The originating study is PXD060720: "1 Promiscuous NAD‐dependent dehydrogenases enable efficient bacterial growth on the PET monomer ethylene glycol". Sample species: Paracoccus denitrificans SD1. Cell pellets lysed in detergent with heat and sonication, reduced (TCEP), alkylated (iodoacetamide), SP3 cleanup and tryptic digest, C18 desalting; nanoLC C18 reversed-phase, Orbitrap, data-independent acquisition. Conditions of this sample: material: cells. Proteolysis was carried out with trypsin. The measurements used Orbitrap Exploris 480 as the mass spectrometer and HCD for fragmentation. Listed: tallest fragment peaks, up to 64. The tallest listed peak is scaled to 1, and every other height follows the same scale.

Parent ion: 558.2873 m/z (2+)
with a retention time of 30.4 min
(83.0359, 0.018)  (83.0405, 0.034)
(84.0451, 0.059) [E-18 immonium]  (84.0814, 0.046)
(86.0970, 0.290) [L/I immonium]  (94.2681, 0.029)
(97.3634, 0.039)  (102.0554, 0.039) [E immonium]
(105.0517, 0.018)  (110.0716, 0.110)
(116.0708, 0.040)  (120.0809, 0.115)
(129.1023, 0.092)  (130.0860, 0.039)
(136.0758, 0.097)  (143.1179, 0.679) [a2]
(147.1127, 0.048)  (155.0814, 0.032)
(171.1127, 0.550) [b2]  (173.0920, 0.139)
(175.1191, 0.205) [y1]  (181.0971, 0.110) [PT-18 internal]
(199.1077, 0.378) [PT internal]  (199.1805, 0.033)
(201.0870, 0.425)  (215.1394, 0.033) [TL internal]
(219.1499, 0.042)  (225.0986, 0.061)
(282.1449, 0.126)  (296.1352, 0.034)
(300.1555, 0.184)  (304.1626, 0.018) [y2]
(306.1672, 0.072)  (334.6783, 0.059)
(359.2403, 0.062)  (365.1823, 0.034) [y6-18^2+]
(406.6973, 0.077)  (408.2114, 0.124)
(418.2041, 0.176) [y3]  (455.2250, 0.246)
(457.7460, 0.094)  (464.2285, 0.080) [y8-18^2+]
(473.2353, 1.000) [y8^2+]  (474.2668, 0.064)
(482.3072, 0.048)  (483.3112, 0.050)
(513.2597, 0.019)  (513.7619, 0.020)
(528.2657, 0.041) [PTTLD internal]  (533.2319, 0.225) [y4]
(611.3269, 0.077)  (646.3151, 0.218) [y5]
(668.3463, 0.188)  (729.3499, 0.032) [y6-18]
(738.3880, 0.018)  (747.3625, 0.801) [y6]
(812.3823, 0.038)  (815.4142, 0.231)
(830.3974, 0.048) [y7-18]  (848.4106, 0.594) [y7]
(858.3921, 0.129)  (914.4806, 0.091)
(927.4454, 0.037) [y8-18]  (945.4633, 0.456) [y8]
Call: GIPTTLDNER
Est. probability: 99%
Mods: none | Calculated mass: 1114.5619 Da | Mass error: -1.6 ppm | Share of listed intensity explained: 64% | Cleavages seen: 8 of 9 | Source protein: Monosaccharide ABC transporter substrate-binding protein, CUT2 family (Pden_4771, A1BBD8) | Residues: 165-174 | Residues the ladder does not order: G1-I2
Probable second peptide in the scan: AEVFGHDALR [z=2] - b2 = 201.0870, b3 = 300.1555, y3 = 359.2403, y4 = 474.2668, y5 = 611.3269, y6 = 668.3463, y7 = 815.4142, y8 = 914.4806